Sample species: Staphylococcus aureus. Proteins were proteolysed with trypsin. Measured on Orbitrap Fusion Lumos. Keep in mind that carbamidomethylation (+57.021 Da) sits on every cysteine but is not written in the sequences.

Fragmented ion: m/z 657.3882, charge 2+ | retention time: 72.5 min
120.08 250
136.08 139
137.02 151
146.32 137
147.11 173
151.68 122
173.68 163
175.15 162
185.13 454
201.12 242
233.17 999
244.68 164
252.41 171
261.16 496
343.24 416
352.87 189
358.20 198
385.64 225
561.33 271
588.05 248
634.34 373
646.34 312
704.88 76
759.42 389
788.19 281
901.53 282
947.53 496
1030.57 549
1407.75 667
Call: LAVASLLSSEPVK
How sure: high, 99%
PTMs: none
Formula: C59H104N14O19
Theoretical neutral mass: 1312.7602 Da
Share of listed intensity explained: 26%
Cleavages seen: 6 of 12
Protein: 3-phosphoshikimate 1-carboxyvinyltransferase (aroA, P63584)
Residues: 395-407
Organism: Staphylococcus aureus
Cleavage: one end was not made by the enzyme
Order not fixed by the main ion series: L1-A2, A4-L6, S8-E10, P11-V12
Identified fragments:
120.08 250 ?
136.08 139 ?
137.02 151 ?
146.32 137 ?
147.11 173 y1+
151.68 122 ?
173.68 163 ?
175.15 162 ?
185.13 454 b2+
201.12 242 ?
233.17 999 ?
244.68 164 ?
252.41 171 ?
261.16 496 ?
343.24 416 y3+
352.87 189 ?
358.20 198 ?
385.64 225 ?
561.33 271 ?
588.05 248 ?
634.34 373 ?
646.34 312 y6+
704.88 76 ?
759.42 389 y7+
788.19 281 ?
901.53 282 ?
947.53 496 ?
1030.57 549 y10+
1407.75 667 ?